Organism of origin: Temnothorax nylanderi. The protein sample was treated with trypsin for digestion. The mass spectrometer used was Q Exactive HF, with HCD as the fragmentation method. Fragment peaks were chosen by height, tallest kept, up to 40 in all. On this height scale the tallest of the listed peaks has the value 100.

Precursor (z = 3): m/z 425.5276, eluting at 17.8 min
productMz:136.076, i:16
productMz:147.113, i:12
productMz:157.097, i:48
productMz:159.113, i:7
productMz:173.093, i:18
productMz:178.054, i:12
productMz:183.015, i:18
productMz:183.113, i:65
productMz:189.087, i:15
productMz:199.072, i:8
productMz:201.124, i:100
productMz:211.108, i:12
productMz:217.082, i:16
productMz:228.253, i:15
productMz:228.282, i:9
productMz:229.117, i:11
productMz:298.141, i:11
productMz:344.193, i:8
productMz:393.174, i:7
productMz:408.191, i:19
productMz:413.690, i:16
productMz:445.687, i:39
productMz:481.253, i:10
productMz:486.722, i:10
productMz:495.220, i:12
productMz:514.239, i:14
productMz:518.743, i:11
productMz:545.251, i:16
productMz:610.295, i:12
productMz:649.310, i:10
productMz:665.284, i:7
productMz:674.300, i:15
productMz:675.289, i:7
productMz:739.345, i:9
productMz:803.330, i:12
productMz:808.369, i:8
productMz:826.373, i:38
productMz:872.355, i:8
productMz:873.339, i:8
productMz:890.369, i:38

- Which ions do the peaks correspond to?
  147.113	y1 +K
408.191	y3 +M[Oxidation]N
545.251	y4 +H
674.300	y5 +E
803.330	y6 +E
890.369	y7 +S
445.687	y7(2+)
495.220	y8(2+) +V
157.097	b2 +GV
344.193	y3-CH4SO
481.253	y4-CH4SO
610.295	y5-CH4SO
826.373	y7-CH4SO
872.355	y7-H2O
873.339	y7-NH3
413.690	y7-CH4SO(2+)

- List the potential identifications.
  1) GVEVSEEHM[Oxidation]NK (almost certain, 99%)

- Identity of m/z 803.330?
  Identity of m/z 803.330: y6 - the last 6 residues (EEHMNK), charge 1+.

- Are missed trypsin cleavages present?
  No site was missed.

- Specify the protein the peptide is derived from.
  Neprilysin-like (LOC112455525, A0A6J1PVN0, Temnothorax curvispinosus), residues 477 to 487; number of other genes with the same peptide: 3.

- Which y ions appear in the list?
  y1, y3, y4, y5, y6, y7 and y8.